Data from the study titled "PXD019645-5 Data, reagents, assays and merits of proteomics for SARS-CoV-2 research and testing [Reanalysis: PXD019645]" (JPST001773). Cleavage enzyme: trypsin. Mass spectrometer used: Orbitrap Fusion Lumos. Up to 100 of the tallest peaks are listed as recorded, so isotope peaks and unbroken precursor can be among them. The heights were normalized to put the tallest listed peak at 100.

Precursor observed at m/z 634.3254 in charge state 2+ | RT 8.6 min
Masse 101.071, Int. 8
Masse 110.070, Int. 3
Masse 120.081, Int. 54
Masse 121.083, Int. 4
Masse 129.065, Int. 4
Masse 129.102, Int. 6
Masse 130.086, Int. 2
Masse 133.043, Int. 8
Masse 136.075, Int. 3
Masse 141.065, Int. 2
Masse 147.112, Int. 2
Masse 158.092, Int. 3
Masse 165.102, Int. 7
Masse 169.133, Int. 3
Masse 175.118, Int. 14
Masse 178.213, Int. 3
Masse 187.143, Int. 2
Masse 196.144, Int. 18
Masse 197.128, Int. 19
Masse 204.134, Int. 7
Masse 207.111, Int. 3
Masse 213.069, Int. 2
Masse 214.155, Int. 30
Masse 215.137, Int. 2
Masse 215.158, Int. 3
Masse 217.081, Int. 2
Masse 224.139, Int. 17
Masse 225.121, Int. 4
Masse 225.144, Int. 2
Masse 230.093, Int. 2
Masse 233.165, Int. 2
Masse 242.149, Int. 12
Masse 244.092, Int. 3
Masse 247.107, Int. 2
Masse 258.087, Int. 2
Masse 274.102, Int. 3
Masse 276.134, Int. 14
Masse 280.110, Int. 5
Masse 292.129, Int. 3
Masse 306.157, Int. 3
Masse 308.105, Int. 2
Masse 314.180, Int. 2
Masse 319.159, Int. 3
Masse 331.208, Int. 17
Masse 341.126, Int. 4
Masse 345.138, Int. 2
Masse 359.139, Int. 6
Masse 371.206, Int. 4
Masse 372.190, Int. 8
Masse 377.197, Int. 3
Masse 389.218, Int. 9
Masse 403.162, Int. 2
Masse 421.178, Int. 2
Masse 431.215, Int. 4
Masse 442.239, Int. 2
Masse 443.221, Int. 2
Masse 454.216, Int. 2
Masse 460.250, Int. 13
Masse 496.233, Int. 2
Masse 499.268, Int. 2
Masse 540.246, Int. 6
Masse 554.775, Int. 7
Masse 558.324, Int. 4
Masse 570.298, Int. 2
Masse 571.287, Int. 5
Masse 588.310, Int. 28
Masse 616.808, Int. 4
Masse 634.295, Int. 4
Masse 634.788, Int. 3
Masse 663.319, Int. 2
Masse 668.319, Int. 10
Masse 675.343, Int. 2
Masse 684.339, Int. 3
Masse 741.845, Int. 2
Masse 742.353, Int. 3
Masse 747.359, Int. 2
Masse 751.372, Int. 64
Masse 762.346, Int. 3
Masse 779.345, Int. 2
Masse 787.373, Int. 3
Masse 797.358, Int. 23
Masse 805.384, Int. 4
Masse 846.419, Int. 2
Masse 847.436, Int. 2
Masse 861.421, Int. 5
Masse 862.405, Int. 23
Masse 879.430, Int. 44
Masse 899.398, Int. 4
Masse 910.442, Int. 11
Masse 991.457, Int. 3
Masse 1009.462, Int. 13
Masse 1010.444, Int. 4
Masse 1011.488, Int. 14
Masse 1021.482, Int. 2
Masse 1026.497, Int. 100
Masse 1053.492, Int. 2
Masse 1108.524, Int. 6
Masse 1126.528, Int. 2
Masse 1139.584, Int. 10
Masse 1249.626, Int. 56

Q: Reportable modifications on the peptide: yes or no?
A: No.

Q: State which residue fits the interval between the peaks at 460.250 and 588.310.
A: The spacing comes out at 128.060. That corresponds to glutamine (Q), residue mass 128.059.

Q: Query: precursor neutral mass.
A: Multiplying (m/z − 1.00728) by 2 gives a neutral mass of 1266.636 Da.

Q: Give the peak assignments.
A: 101.071: a1, 120.081: imm(F), 121.083: imm(F) 13C, 136.075: imm(Y), 158.092: y1-NH3, 175.118: y1, 214.155: a2, 215.158: a2 13C, 224.139: b2-H2O, 225.121: b2-NH3, 225.144: b2-H2O 13C, 242.149: b2, 276.134: internal-FQ, 292.129: internal-QY, 314.180: y3-NH3, 331.208: y3, 371.206: b3-H2O, 372.190: b3-NH3, 389.218: b3, 431.215: y7-H2O++, 442.239: y4-H2O, 443.221: y4-NH3, 460.250: y4, 499.268: b4-H2O, 570.298: y9++, 571.287: y5-NH3, 588.310: y5, 663.319: b5-NH3, 751.372: y6, 861.421: y7-H2O, 862.405: y7-NH3, 879.430: y7, 1009.462: y8-NH3, 1026.497: y8, 1139.584: y9

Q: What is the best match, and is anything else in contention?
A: QLFQYQEGVR (very strong)